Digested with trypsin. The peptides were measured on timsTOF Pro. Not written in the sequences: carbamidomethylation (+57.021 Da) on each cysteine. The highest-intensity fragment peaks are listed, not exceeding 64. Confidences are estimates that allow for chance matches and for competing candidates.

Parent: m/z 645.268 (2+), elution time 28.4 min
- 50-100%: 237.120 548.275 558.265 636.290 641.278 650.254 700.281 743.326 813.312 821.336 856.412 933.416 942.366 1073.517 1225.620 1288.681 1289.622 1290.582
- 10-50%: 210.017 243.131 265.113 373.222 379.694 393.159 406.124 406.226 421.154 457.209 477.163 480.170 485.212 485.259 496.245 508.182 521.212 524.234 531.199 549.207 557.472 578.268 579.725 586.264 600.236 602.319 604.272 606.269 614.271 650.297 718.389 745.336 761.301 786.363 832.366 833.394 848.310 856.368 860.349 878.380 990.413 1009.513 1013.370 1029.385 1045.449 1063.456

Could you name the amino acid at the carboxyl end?
Leucine or isoleucine, written L/I.

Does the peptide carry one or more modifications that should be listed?
Modified: yes (oxidation on M3).

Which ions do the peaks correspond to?
878.380 → y7
265.113 → b2 +TY
549.207 → b4 +M(ox)H
650.254 → b5 +T
813.312 → b6 +Y
942.366 → b7 +E
1029.385 → b8 +S
579.725 → b9(2+) +E
243.131 → y2-H2O
485.212 → b4-CH4SO
531.199 → b4-H2O
237.120 → a2
521.212 → a4

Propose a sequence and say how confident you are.
TYM(ox)HTYESEI
Confidence in the match: very high, 99%
Close rivals: none

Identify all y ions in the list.
y7.

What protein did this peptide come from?
Ectonucleotide pyrophosphatase/phosphodiesterase 2 (enpp2, A0A8D0CTZ1, Sander lucioperca), residues 836 to 845.

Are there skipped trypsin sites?
Zero.

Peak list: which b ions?
b2, b4, b5, b6, b7, b8 and b9.